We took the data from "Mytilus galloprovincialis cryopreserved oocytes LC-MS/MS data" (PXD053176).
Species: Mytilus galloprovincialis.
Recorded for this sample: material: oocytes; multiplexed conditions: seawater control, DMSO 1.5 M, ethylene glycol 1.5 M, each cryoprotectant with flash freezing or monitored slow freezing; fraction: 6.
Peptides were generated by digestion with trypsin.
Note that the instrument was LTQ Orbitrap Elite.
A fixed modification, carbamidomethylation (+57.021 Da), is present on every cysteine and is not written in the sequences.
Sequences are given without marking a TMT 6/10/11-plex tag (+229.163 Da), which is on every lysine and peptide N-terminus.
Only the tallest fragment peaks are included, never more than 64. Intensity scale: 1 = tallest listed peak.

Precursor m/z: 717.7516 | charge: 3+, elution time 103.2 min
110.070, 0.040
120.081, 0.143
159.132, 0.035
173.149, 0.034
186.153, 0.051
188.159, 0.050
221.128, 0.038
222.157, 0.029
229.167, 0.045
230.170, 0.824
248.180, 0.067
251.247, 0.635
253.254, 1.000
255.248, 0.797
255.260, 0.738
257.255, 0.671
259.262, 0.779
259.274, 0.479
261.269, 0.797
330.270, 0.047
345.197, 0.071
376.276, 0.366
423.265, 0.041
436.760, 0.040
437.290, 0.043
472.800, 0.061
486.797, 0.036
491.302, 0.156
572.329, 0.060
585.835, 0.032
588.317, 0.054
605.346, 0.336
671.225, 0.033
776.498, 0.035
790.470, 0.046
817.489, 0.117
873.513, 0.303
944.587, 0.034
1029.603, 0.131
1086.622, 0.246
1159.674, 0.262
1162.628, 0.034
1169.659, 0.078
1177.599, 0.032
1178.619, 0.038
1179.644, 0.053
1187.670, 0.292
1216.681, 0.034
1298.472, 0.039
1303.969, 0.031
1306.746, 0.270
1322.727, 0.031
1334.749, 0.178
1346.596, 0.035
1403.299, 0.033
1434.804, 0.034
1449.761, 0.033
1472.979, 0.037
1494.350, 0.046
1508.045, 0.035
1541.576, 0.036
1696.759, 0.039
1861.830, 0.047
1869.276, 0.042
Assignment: DKGNVGGTFVLNDK
Conf.: secure
Elemental formula: C87[13C]12H162N21[15N]3O28; Calculated monoisotopic mass: 2150.2304 Da; Precursor error: +1.2 ppm; Intensity explained: 35%; Bonds covered: 11 of 13; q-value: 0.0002; Protein: Methyltransferase FkbM domain-containing protein (MGAL_10B079460, A0A8B6DT32); Species: Mytilus galloprovincialis; Observed mass: 2150.233 Da
Explained peaks:
- immonium F, 120.081
- whole tag, 230.170
- b1, 345.197
- y1, 376.276
- b5++, 486.797
- y2, 491.302
- b8-NH3++, 585.835
- y3-NH3, 588.317
- y3, 605.346
- y5, 817.489
- b4, 873.513
- b6, 1029.603
- b7, 1086.622
- a8, 1159.674
- y9-NH3, 1162.628
- b8-H2O, 1169.659
- y9, 1179.644
- b8, 1187.670
- a9, 1306.746
- b9, 1334.749
- y12, 1449.761